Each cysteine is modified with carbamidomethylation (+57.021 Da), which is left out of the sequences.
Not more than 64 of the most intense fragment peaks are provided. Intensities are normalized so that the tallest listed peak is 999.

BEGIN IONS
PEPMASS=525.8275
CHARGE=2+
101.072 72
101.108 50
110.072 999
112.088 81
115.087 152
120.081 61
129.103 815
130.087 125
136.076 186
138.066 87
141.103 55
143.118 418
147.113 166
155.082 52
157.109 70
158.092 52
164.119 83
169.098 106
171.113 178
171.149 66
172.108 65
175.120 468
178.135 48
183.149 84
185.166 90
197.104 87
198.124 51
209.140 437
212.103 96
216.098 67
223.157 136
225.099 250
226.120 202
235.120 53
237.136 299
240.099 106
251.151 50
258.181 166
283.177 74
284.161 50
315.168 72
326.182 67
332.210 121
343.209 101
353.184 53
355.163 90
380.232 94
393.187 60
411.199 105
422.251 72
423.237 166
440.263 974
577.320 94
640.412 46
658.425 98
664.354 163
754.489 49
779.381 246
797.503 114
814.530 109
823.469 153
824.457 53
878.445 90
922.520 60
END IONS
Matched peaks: y1 +R 175.120, y7 814.530, b2 +HV 237.136, y1-H2O 157.109, y1-NH3 158.092, y7-NH3 797.503, b3-H2O 332.210, a2 209.140, imm(H) 110.072, imm(R-NH3) 112.088
Sequences that fit:
  HVLIVASRR (strong)
PTMs: none | Elemental formula: C46H83N17O11 | Theoretical neutral mass: 1049.6458 Da | Explained intensity: 27% | Protein: Small ribosomal subunit protein eS7 (crp-15, O43105) | Position in protein: 95-103 | Measured neutral mass: 1049.640 Da | Order not shown by the fragments: H1-V2, L3-R8

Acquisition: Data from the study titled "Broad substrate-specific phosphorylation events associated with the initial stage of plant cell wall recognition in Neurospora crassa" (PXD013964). organism=Neurospora crassa. The sample: strain: FGSC 2489; genotype: wild type; medium: Vogel's salts, pre-grown on 2% sucrose; treatment: D-xylose; dose: 2 mM; time: 2 minute. Peptides were produced with trypsin as the protease. Spectra were acquired on Q Exactive.